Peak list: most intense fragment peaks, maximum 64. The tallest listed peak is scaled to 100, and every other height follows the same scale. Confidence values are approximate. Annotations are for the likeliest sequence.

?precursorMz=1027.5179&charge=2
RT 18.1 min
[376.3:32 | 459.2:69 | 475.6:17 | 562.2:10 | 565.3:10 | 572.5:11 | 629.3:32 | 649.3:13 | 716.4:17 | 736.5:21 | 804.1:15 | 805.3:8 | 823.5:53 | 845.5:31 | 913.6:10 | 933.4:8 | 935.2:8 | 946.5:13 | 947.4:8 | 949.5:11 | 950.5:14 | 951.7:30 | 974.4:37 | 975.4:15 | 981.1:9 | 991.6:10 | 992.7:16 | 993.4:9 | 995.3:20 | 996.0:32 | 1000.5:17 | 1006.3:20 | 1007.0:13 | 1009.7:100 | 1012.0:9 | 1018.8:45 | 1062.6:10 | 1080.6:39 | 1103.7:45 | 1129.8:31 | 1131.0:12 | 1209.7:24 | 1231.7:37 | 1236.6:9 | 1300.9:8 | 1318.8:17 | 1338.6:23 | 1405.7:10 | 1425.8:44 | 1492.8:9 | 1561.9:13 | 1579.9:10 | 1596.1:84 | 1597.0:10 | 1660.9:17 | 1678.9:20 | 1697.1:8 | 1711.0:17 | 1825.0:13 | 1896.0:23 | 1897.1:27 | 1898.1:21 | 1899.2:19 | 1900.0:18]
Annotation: y12 (1596.1) | b2 (459.2) | y6 (823.5) | b7 (1103.7) | precursor-H2O^2 (1018.8) | y11 (1425.8) | y8 (1080.6) | b8 (1231.7) | b6 (974.4) | y1 (376.3) | b3 (629.3) | b5 (845.5) | y7 (951.7) | y9 (1209.7) | y10 (1338.6) | y5 (736.5) | b13 (1678.9) | y2 (475.6) | b13-H2O (1660.9) | b4 (716.4) | b9 (1318.8) | y13 (1711.0) | b6 13C (975.4) | a6 (946.5) | y4 (649.3) | y12 13C (1597.0) | y8-H2O (1062.6) | y3 (562.2) | b12 (1579.9) | b10 (1405.7) | b11 (1492.8)
Best hit: [TMT6plex]-NDK[Acetyl]SEEEQSSSSVK[TMT6plex] [confident]
Mods: a TMT 6/10/11-plex tag on the N-terminus, acetylation on K3 and a TMT 6/10/11-plex tag on K14
Chemical formula: C78[13C]8H142N20[15N]2O35
Calculated mass: 2053.0217 Da
Mass error: -0.2 ppm
Intensity explained: 60%
Backbone bonds with an ion: 13 of 13
Protein: Heterogeneous nuclear ribonucleoproteins C1/C2 (HNRNPC, P07910)
Species: Homo sapiens
Order taken from the database: none

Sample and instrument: The origin of the sample is Homo sapiens. Experimental condition: material: cells; health: high grade serous ovarian cancer; extract: acetyl-lysine peptide enrichment (acetylome); multiplexed conditions: cell line pairs (platinum-sensitive and resistant), carboplatin 8 h, 24 h or vehicle, plus bridge channel. Proteins were cut into peptides with trypsin. Setup: Orbitrap Fusion, CID. Fragment m/z values are accurate only to about 0.5.